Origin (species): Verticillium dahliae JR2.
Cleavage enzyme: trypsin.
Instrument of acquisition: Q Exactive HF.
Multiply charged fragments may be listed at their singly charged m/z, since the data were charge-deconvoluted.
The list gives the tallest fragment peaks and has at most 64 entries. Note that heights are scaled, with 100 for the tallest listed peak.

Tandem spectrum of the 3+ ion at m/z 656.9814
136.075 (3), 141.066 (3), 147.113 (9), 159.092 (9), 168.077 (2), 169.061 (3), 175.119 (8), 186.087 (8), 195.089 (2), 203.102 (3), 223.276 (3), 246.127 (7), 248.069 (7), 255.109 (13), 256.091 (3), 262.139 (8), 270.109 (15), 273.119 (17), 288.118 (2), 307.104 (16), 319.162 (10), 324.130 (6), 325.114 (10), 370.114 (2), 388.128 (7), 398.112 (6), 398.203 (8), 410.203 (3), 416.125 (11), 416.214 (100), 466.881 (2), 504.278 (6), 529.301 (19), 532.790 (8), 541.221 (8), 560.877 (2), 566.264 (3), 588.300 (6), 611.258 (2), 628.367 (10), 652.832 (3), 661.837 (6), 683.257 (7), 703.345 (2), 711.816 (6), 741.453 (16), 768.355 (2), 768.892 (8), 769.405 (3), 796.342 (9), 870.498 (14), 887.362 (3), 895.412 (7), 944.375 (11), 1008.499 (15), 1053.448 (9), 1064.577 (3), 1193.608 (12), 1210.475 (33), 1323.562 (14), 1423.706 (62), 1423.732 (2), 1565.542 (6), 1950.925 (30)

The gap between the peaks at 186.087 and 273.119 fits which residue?
gap=87.032; residue=serine (S); residue mass=87.032

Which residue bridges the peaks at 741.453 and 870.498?
With a residue mass of 129.043, glutamate (E) matches the gap of 129.045.

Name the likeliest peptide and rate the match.
* QGSC[Carbamidomethyl]ITEEGHEIVLPGDK: 0.99

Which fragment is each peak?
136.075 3 unknown
141.066 3 unknown
147.113 9 y_1
159.092 9 unknown
168.077 2 b_2-H2O
169.061 3 b_2-NH3
175.119 8 unknown
186.087 8 b_2
195.089 2 int. GH
203.102 3 unknown
223.276 3 unknown
246.127 7 unknown
248.069 7 int. SC[Carbamidomethyl]
255.109 13 b_3-H2O
256.091 3 b_3-NH3
262.139 8 y_2
270.109 15 int. PGD
273.119 17 b_3
288.118 2 unknown
307.104 16 unknown
319.162 10 y_3
324.130 6 int. EGH
325.114 10 unknown
370.114 2 unknown
388.128 7 unknown
398.112 6 unknown
398.203 8 y_4-H2O
410.203 3 unknown
416.125 11 b_4-NH3
416.214 100 y_4
466.881 2 unknown
504.278 6 y_9++
529.301 19 y_5
532.790 8 y_10++
541.221 8 b_10-H2O++
560.877 2 unknown
566.264 3 unknown
588.300 6 y_11-H2O++
611.258 2 unknown
628.367 10 y_6
652.832 3 y_12-H2O++
661.837 6 y_12++
683.257 7 unknown
703.345 2 y_13-H2O++
711.816 6 b_13-H2O++
741.453 16 y_7
768.355 2 b_14-H2O++
768.892 8 y_14++
769.405 3 unknown
796.342 9 unknown
870.498 14 y_8
887.362 3 b_8-H2O
895.412 7 unknown
944.375 11 b_9-H2O
1008.499 15 unknown
1053.448 9 unknown
1064.577 3 y_10
1193.608 12 y_11
1210.475 33 b_11-H2O
1323.562 14 b_12-H2O
1423.706 62 y_13
1423.732 2 unknown
1565.542 6 unknown
1950.925 30 unknown

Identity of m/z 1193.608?
Peak m/z 1193.608 -> y_11: the last 11 residues (EGHEIVLPGDK), charge 1+.